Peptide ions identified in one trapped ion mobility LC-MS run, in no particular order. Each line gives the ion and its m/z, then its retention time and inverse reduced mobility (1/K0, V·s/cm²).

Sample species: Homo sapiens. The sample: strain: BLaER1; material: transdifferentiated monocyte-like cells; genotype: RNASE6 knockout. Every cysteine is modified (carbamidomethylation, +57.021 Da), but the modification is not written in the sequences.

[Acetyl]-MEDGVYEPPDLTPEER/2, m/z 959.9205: 73.7 min, 1/K0 1.115
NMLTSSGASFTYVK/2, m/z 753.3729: 56.9 min, 1/K0 1.020
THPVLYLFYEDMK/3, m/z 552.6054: 75.2 min, 1/K0 0.823
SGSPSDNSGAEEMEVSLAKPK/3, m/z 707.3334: 36.5 min, 1/K0 0.937
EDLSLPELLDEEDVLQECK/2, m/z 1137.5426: 87.3 min, 1/K0 1.194
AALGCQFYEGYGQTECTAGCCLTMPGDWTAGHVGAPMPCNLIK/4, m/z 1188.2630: 84.5 min, 1/K0 1.285
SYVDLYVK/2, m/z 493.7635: 44.9 min, 1/K0 0.865
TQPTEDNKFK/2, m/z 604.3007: 6.8 min, 1/K0 0.914
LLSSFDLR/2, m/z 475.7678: 34.8 min, 1/K0 0.834
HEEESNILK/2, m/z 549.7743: 9.0 min, 1/K0 0.877
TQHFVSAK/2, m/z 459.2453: 6.0 min, 1/K0 0.793
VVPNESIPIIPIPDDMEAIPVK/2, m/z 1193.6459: 88.1 min, 1/K0 1.275
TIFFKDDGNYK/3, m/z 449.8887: 34.3 min, 1/K0 0.773
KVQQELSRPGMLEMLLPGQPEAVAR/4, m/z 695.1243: 72.8 min, 1/K0 0.916
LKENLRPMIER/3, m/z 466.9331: 21.3 min, 1/K0 0.777
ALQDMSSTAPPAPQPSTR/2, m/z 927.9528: 35.3 min, 1/K0 1.115
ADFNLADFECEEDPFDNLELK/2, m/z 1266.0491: 89.4 min, 1/K0 1.289
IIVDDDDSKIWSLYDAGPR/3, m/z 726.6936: 74.6 min, 1/K0 0.901
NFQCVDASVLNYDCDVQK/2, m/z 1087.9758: 65.4 min, 1/K0 1.185
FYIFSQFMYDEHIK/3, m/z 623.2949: 81.2 min, 1/K0 0.866
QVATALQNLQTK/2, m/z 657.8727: 34.2 min, 1/K0 0.957
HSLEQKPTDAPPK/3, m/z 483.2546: 6.9 min, 1/K0 0.822
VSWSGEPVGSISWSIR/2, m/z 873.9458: 77.3 min, 1/K0 1.066
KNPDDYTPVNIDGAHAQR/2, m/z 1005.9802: 26.2 min, 1/K0 1.140
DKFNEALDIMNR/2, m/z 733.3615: 57.7 min, 1/K0 0.984
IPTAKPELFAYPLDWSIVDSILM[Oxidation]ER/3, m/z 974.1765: 94.9 min, 1/K0 1.020
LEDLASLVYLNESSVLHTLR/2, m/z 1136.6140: 88.5 min, 1/K0 1.352
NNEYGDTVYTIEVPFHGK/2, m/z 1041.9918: 65.7 min, 1/K0 1.182
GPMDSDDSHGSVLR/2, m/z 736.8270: 18.2 min, 1/K0 0.985
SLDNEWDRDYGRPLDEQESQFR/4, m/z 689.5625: 58.0 min, 1/K0 0.776
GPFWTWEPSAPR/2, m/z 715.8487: 74.7 min, 1/K0 0.963
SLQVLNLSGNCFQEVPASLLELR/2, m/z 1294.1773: 90.7 min, 1/K0 1.330
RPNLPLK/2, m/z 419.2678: 12.4 min, 1/K0 0.779
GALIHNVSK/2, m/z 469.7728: 8.2 min, 1/K0 0.831
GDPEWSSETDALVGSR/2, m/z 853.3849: 58.1 min, 1/K0 1.062
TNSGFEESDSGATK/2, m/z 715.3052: 9.4 min, 1/K0 0.946
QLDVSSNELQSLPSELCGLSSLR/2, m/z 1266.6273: 86.6 min, 1/K0 1.299
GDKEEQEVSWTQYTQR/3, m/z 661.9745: 39.7 min, 1/K0 0.911
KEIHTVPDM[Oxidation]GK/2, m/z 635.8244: 4.6 min, 1/K0 0.897
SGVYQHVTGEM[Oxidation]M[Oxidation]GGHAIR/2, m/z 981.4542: 13.9 min, 1/K0 1.115
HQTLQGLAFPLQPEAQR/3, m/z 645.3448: 63.9 min, 1/K0 0.841
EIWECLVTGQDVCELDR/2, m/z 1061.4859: 81.0 min, 1/K0 1.184
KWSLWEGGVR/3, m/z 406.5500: 49.0 min, 1/K0 0.713